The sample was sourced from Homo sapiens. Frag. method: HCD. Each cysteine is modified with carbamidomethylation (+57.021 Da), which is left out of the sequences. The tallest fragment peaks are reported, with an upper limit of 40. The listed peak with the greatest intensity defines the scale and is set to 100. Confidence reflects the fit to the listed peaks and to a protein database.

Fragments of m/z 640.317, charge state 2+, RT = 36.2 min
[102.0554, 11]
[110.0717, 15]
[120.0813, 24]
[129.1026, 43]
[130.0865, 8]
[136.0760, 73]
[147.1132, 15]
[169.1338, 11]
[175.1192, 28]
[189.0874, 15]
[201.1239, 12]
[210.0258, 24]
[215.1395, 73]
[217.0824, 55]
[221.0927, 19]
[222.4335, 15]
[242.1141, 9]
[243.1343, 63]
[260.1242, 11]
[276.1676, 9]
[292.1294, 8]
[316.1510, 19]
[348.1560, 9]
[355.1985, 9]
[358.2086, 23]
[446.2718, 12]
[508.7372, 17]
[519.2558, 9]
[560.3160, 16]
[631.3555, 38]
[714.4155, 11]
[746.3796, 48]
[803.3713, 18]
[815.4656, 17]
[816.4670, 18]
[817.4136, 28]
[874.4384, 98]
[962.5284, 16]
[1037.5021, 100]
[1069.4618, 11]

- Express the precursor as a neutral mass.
  Neutral mass: 1278.619 Da; formula: (m/z − 1.00728) × 2.

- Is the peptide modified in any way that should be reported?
  No, there is none to report.

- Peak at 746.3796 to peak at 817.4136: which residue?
  A difference of 71.0340 is observed; it matches alanine (A), residue mass 71.0371.

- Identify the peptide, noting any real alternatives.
  LEYGADANAVTR
Confidence in the match: confident, 99%

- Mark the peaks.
  1037.5021,y10
874.4384,y9
215.1395,a2
136.0760,immonium Y
243.1343,b2
746.3796,y7
631.3555,y6
175.1192,y1
817.4136,y8
358.2086,y3-NH3
221.0927,int. YG
560.3160,y5
446.2718,y4
201.1239,int. VT
102.0554,immonium E
519.2558,y10++
276.1676,y2
292.1294,int. YGA

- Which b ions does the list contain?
  b2.

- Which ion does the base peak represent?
  What appears at m/z 1037.5021 is y10, namely the last 10 residues (YGADANAVTR), charge 1+.